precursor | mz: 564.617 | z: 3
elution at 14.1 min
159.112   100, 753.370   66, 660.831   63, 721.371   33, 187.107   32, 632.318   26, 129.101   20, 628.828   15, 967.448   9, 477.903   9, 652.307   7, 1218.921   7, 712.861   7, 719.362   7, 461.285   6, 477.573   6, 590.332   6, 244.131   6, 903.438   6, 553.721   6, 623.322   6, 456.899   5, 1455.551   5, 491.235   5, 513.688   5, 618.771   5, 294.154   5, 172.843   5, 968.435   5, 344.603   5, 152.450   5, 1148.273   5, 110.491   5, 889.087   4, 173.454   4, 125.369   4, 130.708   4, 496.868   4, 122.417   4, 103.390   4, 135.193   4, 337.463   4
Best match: SVGQGPAKTM[+15.9949]EEASKR (high)
PTMs: oxidation on M10; Chemical formula: C68H118N22O26S; Intensity explained: 70%; From protein: Glycylpeptide N-tetradecanoyltransferase 1 (NMT1, P30419); Measured neutral mass: 1690.829 Da; Order not shown by the fragments: S1-V2, P6-K8, T9-M10, A13-R16
Ions assigned:
ion	m/z
y4	461.285
y5	590.332
y6	719.362
y8	967.448
y11(2+)	632.318
y12(2+)	660.831
y14(2+)	753.370
b2	187.107
b3	244.131
y11-H2O(2+)	623.322
y12-CH4SO(2+)	628.828
y14-CH4SO(2+)	721.371
a2	159.112

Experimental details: Species of origin: Homo sapiens. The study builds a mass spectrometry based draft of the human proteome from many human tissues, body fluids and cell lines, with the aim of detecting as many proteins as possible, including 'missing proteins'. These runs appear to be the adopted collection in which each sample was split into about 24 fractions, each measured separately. The data were collected using HCD fragmentation.